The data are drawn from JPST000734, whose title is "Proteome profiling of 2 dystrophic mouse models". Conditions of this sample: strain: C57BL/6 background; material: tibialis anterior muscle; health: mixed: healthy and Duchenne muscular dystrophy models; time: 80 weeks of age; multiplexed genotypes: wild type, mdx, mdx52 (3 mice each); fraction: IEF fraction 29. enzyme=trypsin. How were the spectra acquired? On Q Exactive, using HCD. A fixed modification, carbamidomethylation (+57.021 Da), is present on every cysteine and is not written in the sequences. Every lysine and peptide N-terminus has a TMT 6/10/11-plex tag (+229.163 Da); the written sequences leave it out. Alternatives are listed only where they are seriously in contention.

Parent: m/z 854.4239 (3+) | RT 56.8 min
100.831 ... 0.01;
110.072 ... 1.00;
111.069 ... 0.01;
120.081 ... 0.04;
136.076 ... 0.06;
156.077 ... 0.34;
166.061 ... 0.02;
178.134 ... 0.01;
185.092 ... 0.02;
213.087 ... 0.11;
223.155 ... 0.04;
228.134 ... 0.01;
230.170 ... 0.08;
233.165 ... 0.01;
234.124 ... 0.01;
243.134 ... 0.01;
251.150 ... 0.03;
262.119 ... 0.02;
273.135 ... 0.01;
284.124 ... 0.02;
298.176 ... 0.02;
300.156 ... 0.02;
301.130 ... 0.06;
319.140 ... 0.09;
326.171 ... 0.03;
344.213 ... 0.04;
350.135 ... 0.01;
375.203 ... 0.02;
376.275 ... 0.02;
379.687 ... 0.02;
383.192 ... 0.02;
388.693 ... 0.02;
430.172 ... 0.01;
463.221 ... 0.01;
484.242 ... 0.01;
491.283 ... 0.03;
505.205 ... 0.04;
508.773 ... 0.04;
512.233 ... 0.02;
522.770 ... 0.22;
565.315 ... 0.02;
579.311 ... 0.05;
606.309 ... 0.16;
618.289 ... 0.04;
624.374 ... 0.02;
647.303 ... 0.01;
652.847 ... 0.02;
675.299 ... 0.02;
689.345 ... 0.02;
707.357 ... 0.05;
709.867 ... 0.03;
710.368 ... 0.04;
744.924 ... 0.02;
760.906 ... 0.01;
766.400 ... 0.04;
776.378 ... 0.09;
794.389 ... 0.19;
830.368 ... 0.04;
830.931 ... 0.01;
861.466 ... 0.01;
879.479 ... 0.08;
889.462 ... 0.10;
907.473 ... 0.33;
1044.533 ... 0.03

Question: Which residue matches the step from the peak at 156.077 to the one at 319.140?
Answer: Here the gap is 163.063, a match for tyrosine (Y) with its residue mass of 163.063.

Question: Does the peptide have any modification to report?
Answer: No reportable modification.

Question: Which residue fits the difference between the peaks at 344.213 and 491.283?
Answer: The match is phenylalanine (F): gap 147.070, residue mass 147.068.

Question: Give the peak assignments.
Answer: 156.077 y1; 319.140 y2; 505.205 y4; 618.289 y5; 830.368 y7; 344.213 b1; 491.283 b2; 606.309 b3; 707.357 b4; 794.389 b5; 907.473 b6; 1044.533 b7; 522.770 b7(2+); 579.311 b8(2+); 652.847 b9(2+); 709.867 b10(2+); 830.931 b12(2+); 301.130 y2-H2O; 430.172 y3-H2O; 689.345 b4-H2O; 776.378 b5-H2O; 889.462 b6-H2O; 879.479 a6; 185.092 int. PD-CO; 213.087 int. PD; 223.155 int. LH-CO; 228.134 int. NL; 234.124 int. FN-CO; 243.134 int. LE; 251.150 int. LH; 262.119 int. FN; 284.124 int. APD; 300.156 int. IGE; 326.171 int. PDI; 350.135 int. GEY; 375.203 int. IFN; 383.192 int. PDIG; 463.221 int. IGEY; 512.233 int. PDIGE; 675.299 int. PDIGEY; 110.072 H immonium; 120.081 F immonium; 136.076 Y immonium; 230.170 intact tag; 710.368 b10(2+) 13C

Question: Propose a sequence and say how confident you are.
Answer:
* NFDTSLHIFNLEAPDIGEYH	99%

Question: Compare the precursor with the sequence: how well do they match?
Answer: theoretical_mz=854.4218; error=+2.4 ppm.

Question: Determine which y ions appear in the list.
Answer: y1, y2, y4, y5 and y7.

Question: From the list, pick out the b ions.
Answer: b1, b2, b3, b4, b5, b6, b7, b8, b9, b10 and b12.

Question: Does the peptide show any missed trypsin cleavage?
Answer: The peptide contains none.